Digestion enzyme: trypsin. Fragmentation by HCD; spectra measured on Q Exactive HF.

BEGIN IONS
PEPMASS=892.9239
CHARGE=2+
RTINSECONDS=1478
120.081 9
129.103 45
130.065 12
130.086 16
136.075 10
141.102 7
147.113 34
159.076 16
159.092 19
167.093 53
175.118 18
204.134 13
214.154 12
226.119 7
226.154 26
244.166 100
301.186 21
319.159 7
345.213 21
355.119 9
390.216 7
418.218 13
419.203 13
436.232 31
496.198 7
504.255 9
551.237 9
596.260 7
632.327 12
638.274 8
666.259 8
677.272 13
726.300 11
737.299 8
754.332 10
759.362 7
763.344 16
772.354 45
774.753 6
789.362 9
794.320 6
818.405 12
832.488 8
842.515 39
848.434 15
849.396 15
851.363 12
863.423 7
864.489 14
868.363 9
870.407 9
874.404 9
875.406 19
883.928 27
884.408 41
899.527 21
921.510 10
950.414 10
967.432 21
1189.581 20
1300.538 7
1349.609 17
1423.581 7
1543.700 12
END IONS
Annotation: 129.103 y1-H2O+ | 130.086 y1-NH3+ | 147.113 y1+ | 159.076 internal-SA | 159.092 imm. W | 214.154 a2+ | 226.154 y2-H2O+ | 244.166 y2+ | 345.213 y3+ | 355.119 internal-H(+57.02)C(+57.02) | 418.218 b3-H2O+ | 419.203 b3-NH3+ | 436.232 b3+ | 596.260 b4+ | 632.327 y6+ | 666.259 b5-NH3+ | 737.299 b6-NH3+ | 754.332 b6+ | 763.344 y14-H2O++ | 772.354 y14++ | 794.320 b7-NH3+ | 818.405 y7+ | 851.363 b8-NH3+ | 868.363 b8+ | 883.928 prec-H2O++ | 884.408 prec-NH3++ | 950.414 b9-NH3+ | 967.432 b9+ | 1189.581 y12+ | 1349.609 y13+ | 1423.581 b13-NH3+ | 1543.700 y14+
Possible sequences:
- QIH(+57.02)C(+57.02)SAGGVWSAETPK	strong
Modified residues: carbamidomethylation on H3 and carbamidomethylation on C4 | Molecular formula: C76H117N23O25S | Monoisotopic mass: 1783.8312 Da | Precursor mass error: +1.2 ppm | Share of listed intensity explained: 61% | Bonds covered: 10 of 15 | Residues whose order the peaks leave open: Q1-I2, S5-A6, S11-E13